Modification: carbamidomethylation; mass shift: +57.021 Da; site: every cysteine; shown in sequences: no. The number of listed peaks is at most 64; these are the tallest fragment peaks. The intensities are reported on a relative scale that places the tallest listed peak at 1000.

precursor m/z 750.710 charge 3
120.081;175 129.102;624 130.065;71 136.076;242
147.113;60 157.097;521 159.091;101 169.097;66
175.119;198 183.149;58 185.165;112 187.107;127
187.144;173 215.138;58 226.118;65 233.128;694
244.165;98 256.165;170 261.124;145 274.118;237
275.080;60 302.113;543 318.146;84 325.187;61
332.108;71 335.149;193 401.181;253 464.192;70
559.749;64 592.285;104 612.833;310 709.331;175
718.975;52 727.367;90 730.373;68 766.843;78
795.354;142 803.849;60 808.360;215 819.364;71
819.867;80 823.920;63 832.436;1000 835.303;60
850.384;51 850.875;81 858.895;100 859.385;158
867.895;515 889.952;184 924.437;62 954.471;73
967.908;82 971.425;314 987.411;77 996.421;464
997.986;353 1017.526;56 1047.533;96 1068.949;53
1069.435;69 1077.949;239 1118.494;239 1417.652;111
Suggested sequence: (carb)-LVSEDPINDGEWHRVTALR
Certainty: 0.90
Not ruled out: none
Elemental formula: C97H152N30O32
Theoretical neutral mass: 2249.1189 Da
Explained intensity: 34%
Backbone bonds with an ion: 8 of 18
Source protein: Basement membrane-specific heparan sulfate proteoglycan core protein (HSPG2, P98160)
Residues: 4282-4300
Neutral mass: 2249.108 Da
Order not fixed by the main ion series: P6-I7, N8-D9, G10-L18
Interpreted peaks: 129.10 -> a1+, 157.10 -> b1+, 159.09 -> immonium W, 175.12 -> y1+, 256.17 -> b2+, 325.19 -> b3-H2O+, 332.11 -> internal SED, 612.83 -> y10++, 727.37 -> y12++, 823.92 -> y14-NH3++, 832.44 -> y14++, 889.95 -> y15++, 954.47 -> y16++, 997.99 -> y17++

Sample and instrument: Source species: Homo sapiens. Fragmentation by HCD.